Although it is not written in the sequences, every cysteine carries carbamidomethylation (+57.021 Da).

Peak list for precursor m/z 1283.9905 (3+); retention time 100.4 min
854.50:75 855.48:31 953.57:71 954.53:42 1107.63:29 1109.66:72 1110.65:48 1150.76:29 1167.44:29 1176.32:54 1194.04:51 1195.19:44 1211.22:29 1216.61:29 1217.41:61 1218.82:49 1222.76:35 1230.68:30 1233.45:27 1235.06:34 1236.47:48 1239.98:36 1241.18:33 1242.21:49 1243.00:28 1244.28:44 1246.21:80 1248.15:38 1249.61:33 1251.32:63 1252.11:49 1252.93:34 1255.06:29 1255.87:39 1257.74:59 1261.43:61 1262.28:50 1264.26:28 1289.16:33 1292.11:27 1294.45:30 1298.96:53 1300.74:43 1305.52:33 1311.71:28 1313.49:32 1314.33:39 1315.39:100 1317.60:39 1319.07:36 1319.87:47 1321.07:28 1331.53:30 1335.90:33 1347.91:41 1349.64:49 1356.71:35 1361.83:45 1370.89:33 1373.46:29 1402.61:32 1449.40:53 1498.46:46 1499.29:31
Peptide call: TGEEWLVTVQ(deam)DTEAHVPDVYEEVLGVVPITTLGPR - very low, 25% or TGEEWLVTVQDTEAHVPDVYEEVLGVVPITTLGPR(cit) - very low, 10% or TGEEWLVTVQDTEAHVPDVYEEVLGVVPITTLGPR as its M+1 isotope - very low, 5%
Ions assigned under the best match: 854.50: y8, 953.57: y9, 1109.66: y11, 1222.76: y12, 1449.40: b26^2+, 855.48: y8 isotope, 954.53: y9 isotope, 1110.65: y11 isotope

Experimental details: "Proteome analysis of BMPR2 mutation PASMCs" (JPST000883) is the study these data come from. Organism: Mus musculus. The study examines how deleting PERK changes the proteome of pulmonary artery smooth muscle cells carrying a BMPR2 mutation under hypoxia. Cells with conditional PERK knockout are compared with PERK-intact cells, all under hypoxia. Experimental condition: material: pulmonary artery smooth muscle cells; genotype: BMPR2 mutant, PERK conditional knockout; treatment: hypoxia. Proteins were cut into peptides with trypsin. Analysis was carried out on Orbitrap Fusion ETD. Fragment masses are of low resolution, good to about 0.5 m/z.